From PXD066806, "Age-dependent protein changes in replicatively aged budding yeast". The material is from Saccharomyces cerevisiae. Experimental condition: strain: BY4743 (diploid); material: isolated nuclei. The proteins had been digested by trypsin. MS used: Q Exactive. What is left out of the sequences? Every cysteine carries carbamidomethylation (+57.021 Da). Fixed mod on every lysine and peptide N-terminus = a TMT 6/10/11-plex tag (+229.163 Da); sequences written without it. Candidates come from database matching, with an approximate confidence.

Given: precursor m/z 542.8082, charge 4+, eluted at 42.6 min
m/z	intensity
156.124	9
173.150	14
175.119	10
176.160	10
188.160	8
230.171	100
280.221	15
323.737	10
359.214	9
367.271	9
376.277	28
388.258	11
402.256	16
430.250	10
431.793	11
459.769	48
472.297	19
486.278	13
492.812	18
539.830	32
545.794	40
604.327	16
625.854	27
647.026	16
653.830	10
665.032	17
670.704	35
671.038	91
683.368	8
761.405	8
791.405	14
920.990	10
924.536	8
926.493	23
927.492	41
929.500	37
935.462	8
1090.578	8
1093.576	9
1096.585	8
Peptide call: KSEDGDSEEKK
Match confidence: very strong
Close rivals: -
Molecular formula: C81[13C]16H162N18[15N]4O32; Monoisotopic mass: 2167.2144 Da; Mass error: -4.9 ppm; Bond coverage: 7 of 10; Protein: H/ACA ribonucleoprotein complex subunit CBF5 (CBF5, P33322); Position in protein: 467-477; Observed mass: 2167.204 Da
Identified fragments:
156.124	9	unknown
173.150	14	unknown
175.119	10	unknown
176.160	10	unknown
188.160	8	unknown
230.171	100	intact tag
280.221	15	unknown
323.737	10	unknown
359.214	9	unknown
367.271	9	y2++
376.277	28	y1
388.258	11	unknown
402.256	16	b3++
430.250	10	unknown
431.793	11	y3++
459.769	48	b4++
472.297	19	unknown
486.278	13	unknown
492.812	18	unknown
539.830	32	y5++
545.794	40	b6++
604.327	16	unknown
625.854	27	y7++
647.026	16	unknown
653.830	10	b8++
665.032	17	unknown
670.704	35	unknown
671.038	91	unknown
683.368	8	y8++
761.405	8	unknown
791.405	14	y10++
920.990	10	unknown
924.536	8	unknown
926.493	23	unknown
927.492	41	unknown
929.500	37	unknown
935.462	8	unknown
1090.578	8	b6
1093.576	9	unknown
1096.585	8	unknown